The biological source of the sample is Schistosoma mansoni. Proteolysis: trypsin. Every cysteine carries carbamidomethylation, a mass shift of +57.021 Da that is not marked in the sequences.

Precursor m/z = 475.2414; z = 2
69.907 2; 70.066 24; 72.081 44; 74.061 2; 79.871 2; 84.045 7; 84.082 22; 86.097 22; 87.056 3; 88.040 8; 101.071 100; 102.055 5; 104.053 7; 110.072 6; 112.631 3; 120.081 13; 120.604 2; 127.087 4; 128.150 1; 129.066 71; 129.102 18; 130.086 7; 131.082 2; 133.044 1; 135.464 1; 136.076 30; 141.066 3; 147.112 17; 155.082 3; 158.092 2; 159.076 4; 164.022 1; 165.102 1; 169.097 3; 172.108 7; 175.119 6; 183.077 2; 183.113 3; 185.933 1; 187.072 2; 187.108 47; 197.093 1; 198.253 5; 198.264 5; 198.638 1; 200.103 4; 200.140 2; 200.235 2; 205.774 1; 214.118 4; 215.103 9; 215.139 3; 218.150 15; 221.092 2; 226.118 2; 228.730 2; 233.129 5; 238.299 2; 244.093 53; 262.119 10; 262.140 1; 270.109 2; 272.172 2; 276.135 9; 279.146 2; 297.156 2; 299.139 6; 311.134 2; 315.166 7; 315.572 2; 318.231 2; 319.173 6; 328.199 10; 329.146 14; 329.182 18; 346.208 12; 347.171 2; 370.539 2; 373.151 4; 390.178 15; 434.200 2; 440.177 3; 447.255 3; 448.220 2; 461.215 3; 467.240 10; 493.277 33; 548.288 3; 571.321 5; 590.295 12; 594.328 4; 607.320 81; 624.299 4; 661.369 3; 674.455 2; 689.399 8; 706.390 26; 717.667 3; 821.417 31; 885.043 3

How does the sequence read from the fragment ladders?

Precursor record: m/z 475.2414 | charge 2+ | neutral mass 948.468 Da.

The y-ion series, read from the C-terminus, with a start of 19.018 (water plus a proton):
y1 147.112: +128.094 = K
y2 218.150: +71.038 = A
y3 346.208: +128.058 = Q
y4 493.277: +147.069 = F
y5 607.320: +114.043 = N
y6 706.390: +99.070 = V
y7 821.417: +115.027 = D
The whole peptide (MH+) lies 128.06 above the last y ion, matching a gap that could be Q, or A + G

b series read N-terminus first; origin at a proton (1.007):
b ion 129.066: +128.059 = a gap that could be Q, or A + G
b ion 244.093: +115.027 = D

Combined: {128.059}DVNFQAK. These steps give only the mass of each gap.

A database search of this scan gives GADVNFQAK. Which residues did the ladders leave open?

The gap of 128.059 is GA, calculated 128.059.
Total: 948.466 Da calculated, 948.468 Da from the precursor.

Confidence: 99%
Labelled peaks: 72.081 is V immonium; 84.045 is Q-NH3 immonium; 84.082 is K-NH3 immonium; 87.056 is N immonium; 88.040 is D immonium; 101.071 is a2; 120.081 is F immonium; 129.066 is b2; 129.102 is y1-H2O; 130.086 is y1-NH3; 147.112 is y1; 159.076 is internal AD-CO; 172.108 is internal QA-CO; 187.072 is internal AD; 187.108 is internal DV-CO; 200.103 is internal QA; 200.140 is y2-H2O; 214.118 is internal VN; 215.103 is internal DV; 218.150 is y2; 244.093 is b3; 262.119 is internal NF; 276.135 is internal FQ; 328.199 is y3-H2O; 329.146 is internal DVN; 329.182 is y3-NH3; 346.208 is y3; 347.171 is internal FQA; 390.178 is internal NFQ; 440.177 is b5-NH3; 461.215 is internal NFQA; 493.277 is y4; 590.295 is y5-NH3; 607.320 is y5; 706.390 is y6; 821.417 is y7